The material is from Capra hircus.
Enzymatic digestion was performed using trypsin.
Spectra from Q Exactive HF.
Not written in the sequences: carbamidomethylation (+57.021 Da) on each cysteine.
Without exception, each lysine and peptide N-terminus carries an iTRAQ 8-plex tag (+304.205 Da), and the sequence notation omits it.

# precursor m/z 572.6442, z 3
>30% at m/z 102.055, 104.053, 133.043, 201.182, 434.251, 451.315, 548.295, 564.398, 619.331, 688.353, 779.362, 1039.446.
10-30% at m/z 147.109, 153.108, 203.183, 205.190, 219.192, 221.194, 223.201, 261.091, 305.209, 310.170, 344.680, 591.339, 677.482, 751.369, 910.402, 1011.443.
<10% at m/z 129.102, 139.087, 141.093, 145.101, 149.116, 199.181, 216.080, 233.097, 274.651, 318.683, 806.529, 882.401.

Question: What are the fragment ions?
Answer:
102.055 → Imm-E
104.053 → Imm-M
133.043 → Imm-C(cam)
261.091 → int ME
305.209 → tag ion
434.251 → b1
451.315 → y1
548.295 → b2
564.398 → y2
591.339 → a3
619.331 → b3
677.482 → y3
751.369 → a4
779.362 → b4
806.529 → y4
882.401 → a5
910.402 → b5
1011.443 → a6
1039.446 → b6

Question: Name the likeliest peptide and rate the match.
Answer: ENACMELLK [firm, 99%]

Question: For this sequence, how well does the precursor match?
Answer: Theoretical m/z 572.6475; mass error -5.8 ppm.

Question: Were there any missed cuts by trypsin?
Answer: None were missed.

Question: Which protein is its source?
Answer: Ribosome-binding protein 1 (RRBP1, A0A452FQ35), residues 1239 to 1247; number of other genes with the same peptide: 1.